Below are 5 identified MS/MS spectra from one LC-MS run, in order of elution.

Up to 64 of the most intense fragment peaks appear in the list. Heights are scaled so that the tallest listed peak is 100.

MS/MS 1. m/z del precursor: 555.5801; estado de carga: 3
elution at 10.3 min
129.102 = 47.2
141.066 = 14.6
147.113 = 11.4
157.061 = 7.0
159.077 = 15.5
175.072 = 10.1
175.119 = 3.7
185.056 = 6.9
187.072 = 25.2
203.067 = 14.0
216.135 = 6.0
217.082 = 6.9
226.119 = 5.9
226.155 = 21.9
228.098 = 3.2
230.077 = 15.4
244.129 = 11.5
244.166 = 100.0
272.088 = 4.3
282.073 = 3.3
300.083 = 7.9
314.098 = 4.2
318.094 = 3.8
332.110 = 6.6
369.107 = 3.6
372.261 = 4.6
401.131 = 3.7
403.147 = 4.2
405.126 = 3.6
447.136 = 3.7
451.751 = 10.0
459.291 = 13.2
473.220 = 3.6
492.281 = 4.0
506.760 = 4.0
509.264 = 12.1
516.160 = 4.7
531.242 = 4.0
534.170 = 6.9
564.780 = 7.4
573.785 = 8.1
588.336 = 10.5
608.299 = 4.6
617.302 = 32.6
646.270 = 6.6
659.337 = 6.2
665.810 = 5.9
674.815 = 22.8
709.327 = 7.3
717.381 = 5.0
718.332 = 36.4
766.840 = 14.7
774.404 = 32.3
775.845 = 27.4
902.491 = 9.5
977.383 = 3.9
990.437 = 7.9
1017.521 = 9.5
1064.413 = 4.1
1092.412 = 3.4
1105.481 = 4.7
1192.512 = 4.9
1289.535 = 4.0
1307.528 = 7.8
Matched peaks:
m/z 129.102: y1-H2O
m/z 147.113: y1
m/z 159.077: internal GE-CO
m/z 175.072: internal DS-CO
m/z 185.056: internal DS-H2O
m/z 187.072: internal GE
m/z 203.067: internal DS
m/z 216.135: internal SK
m/z 217.082: internal SE
m/z 226.155: y2-H2O
m/z 230.077: b2
m/z 244.129: internal DK
m/z 244.166: y2
m/z 300.083: internal DSD-H2O
m/z 314.098: internal DSE-H2O
m/z 318.094: internal DSD
m/z 332.110: internal DSE
m/z 372.261: y3
m/z 403.147: internal GEES
m/z 405.126: internal DSDS
m/z 447.136: internal DSED
m/z 451.751: y8^2+
m/z 459.291: y4
m/z 509.264: y9^2+
m/z 564.780: y10-H2O^2+
m/z 573.785: y10^2+
m/z 588.336: y5
m/z 608.299: y11-H2O^2+
m/z 617.302: y11^2+
m/z 665.810: y12-H2O^2+
m/z 674.815: y12^2+
m/z 709.327: y13-H2O^2+
m/z 717.381: y6
m/z 718.332: y13^2+
m/z 766.840: y14-H2O^2+
m/z 774.404: y7
m/z 775.845: y14^2+
m/z 902.491: y8
m/z 1017.521: y9
Interpretation: (carb)-ADSDSEDKGEESKPK (firm)
Calculated monoisotopic mass: 1663.7173 Da
Bond coverage: 14 of 14
Observed mass: 1663.718 Da

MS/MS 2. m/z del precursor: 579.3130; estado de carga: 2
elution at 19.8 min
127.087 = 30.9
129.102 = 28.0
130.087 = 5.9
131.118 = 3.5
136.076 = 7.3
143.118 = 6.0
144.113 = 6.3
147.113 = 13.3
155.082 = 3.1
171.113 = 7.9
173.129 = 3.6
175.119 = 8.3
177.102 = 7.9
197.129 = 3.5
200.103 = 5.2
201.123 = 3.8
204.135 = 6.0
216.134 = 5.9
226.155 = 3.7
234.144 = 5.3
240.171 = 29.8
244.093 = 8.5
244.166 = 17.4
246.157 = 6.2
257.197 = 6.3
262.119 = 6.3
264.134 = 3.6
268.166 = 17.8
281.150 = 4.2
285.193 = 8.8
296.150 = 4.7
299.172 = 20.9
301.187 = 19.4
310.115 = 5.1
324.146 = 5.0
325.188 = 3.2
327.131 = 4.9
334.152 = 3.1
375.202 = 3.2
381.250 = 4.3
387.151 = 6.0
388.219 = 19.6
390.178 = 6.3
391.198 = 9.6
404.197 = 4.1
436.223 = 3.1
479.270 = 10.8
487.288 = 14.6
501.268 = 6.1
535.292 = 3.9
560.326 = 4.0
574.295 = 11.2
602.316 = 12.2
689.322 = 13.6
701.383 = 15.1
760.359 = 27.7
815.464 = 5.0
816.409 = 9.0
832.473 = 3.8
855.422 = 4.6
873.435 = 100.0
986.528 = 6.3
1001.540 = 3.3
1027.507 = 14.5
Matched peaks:
m/z 127.087: internal GP-CO
m/z 129.102: a1
m/z 130.087: y1-NH3
m/z 147.113: y1
m/z 155.082: internal GP
m/z 226.155: y2-H2O
m/z 244.166: y2
m/z 257.197: a2
m/z 268.166: b2-NH3
m/z 285.193: b2
m/z 301.187: y3
m/z 325.188: b3-NH3
m/z 387.151: internal GDVD
m/z 388.219: y4
m/z 487.288: y5
m/z 501.268: y10^2+
m/z 602.316: y6
m/z 701.383: y7
m/z 816.409: y8
m/z 855.422: y9-H2O
m/z 873.435: y9
Interpretation: (carb)-LKGDVDVSGPK (firm)
Calculated monoisotopic mass: 1156.6088 Da
Bond coverage: 10 of 10
Observed mass: 1156.611 Da

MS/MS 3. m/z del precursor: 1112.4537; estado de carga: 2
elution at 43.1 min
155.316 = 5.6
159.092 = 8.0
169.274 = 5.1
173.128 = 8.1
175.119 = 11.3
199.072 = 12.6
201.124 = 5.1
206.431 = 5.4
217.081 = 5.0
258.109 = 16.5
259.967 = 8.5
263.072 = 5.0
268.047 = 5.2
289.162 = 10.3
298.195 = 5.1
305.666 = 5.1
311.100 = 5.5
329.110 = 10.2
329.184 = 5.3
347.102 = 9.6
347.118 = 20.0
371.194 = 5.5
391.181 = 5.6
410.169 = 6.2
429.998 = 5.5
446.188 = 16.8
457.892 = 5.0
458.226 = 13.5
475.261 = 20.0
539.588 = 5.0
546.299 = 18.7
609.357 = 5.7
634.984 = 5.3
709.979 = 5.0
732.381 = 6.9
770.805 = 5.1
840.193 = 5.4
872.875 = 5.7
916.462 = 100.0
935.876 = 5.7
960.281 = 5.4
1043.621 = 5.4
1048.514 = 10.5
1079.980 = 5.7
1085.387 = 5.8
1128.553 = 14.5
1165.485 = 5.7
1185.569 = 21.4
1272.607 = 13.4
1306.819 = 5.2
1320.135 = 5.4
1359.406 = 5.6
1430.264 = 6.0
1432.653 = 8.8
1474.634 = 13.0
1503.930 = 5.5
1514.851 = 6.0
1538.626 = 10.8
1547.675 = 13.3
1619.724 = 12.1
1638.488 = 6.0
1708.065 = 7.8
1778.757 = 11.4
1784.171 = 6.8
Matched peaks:
m/z 159.092: immonium W
m/z 175.119: y1
m/z 199.072: internal SE-H2O
m/z 217.081: internal SE
m/z 289.162: y2
m/z 329.110: b3-H2O
m/z 347.102: internal C(cam)AD
m/z 347.118: b3
m/z 446.188: b4
m/z 475.261: y4
m/z 546.299: y5
m/z 732.381: y6
m/z 916.462: y8
m/z 1128.553: y10
m/z 1185.569: y11
m/z 1272.607: y12
m/z 1432.653: y13
m/z 1547.675: y14
m/z 1778.757: y16
Interpretation: (carb)-SSEVC(cam)ADC(cam)SGPDPSWASVNR (firm)
Calculated monoisotopic mass: 2222.8957 Da
Bond coverage: 13 of 19
Observed mass: 2222.893 Da

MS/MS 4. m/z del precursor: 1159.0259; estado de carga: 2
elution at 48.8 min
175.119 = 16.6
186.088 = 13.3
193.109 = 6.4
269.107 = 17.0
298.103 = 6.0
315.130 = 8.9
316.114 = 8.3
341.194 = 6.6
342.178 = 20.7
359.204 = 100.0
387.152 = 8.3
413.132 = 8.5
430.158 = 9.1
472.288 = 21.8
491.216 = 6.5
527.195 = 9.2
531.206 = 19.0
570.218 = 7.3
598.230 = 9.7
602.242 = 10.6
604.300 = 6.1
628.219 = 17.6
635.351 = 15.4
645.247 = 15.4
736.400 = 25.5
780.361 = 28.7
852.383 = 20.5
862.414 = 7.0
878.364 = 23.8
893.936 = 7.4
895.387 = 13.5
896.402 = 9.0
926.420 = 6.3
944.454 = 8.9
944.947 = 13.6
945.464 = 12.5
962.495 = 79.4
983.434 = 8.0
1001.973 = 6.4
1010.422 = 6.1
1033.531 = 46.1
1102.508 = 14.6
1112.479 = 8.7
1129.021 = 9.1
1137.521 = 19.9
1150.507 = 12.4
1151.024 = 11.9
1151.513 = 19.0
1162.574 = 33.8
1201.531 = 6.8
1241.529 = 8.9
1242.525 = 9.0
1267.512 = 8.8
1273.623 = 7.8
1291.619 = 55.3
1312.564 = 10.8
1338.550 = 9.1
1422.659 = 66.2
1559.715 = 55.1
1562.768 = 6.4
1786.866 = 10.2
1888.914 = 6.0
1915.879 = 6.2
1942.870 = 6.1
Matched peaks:
m/z 175.119: y1
m/z 186.088: b2
m/z 269.107: internal HM
m/z 298.103: internal AED-H2O
m/z 315.130: b3
m/z 316.114: internal AED
m/z 341.194: y3-H2O
m/z 342.178: y3-NH3
m/z 359.204: y3
m/z 430.158: b4
m/z 472.288: y4
m/z 491.216: internal PETY
m/z 527.195: internal HMEE
m/z 531.206: b5
m/z 570.218: b6-H2O
m/z 604.300: internal PETYI
m/z 635.351: y5
m/z 645.247: b7
m/z 736.400: y6
m/z 780.361: y13^2+
m/z 895.387: b9
m/z 944.454: y17^2+
m/z 945.464: y8-NH3
m/z 962.495: y8
m/z 1033.531: y9
m/z 1150.507: precursor-NH3^2+
m/z 1162.574: y10
m/z 1291.619: y11
m/z 1422.659: y12
m/z 1559.715: y13
Interpretation: (carb)-AAEDTGGIHMEEAPETYIPSR (firm)
Calculated monoisotopic mass: 2316.0328 Da
Bond coverage: 16 of 20
Observed mass: 2316.037 Da

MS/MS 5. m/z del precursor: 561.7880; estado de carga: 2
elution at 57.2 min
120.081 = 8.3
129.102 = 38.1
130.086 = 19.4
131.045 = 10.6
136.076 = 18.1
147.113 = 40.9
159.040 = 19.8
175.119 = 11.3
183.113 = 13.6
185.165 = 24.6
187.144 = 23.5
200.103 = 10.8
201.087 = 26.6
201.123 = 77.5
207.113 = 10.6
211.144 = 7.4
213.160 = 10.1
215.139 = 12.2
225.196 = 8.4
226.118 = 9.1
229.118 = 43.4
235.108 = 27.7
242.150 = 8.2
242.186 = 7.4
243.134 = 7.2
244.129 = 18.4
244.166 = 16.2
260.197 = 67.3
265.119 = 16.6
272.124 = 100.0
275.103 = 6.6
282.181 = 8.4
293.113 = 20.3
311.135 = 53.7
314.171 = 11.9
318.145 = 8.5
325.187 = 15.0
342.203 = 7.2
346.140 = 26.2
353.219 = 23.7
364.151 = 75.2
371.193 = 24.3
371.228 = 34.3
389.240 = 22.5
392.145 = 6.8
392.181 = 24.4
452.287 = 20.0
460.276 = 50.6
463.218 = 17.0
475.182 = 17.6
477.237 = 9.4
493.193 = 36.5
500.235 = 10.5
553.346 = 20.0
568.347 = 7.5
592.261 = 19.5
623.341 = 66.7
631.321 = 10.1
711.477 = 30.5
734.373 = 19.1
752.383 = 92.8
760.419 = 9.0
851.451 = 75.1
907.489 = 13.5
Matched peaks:
m/z 129.102: y1-H2O
m/z 130.086: y1-NH3
m/z 131.045: a1
m/z 136.076: immonium Y
m/z 147.113: y1
m/z 159.040: b1
m/z 185.165: internal IV-CO
m/z 201.087: internal AE
m/z 201.123: internal VE-CO
m/z 207.113: internal YA-CO
m/z 213.160: internal IV
m/z 215.139: internal EL-CO
m/z 229.118: internal VE
m/z 235.108: internal YA
m/z 242.186: y2-H2O
m/z 243.134: internal EL
m/z 244.129: a2
m/z 260.197: y2
m/z 265.119: internal EY-CO
m/z 272.124: b2
m/z 275.103: internal EY-H2O
m/z 293.113: internal EY
m/z 314.171: internal AEL
m/z 342.203: internal IVE
m/z 346.140: internal EYA-H2O
m/z 364.151: internal EYA
m/z 371.193: b3
m/z 371.228: y3-H2O
m/z 389.240: y3
m/z 392.181: internal VEY
m/z 460.276: y4
m/z 463.218: internal VEYA
m/z 477.237: internal YAEL
m/z 493.193: internal EYAE
m/z 500.235: b4
m/z 623.341: y5
m/z 734.373: y6-H2O
m/z 752.383: y6
m/z 851.451: y7
Interpretation: (carb)-DIVEYAELK (firm)
Calculated monoisotopic mass: 1121.5605 Da
Bond coverage: 8 of 8
Observed mass: 1121.561 Da

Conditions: Organism of origin: Homo sapiens. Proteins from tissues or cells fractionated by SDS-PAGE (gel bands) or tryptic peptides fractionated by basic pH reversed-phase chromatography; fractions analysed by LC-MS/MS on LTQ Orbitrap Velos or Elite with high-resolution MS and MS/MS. Sample details: clinical group: histologically normal; time: adult; material: monocytes; extract: basic reversed-phase peptide fractionation; method: basic reversed-phase fractionation, LTQ Orbitrap Elite; fraction: 24. Protein cleavage by trypsin. Fragmentation technique: HCD.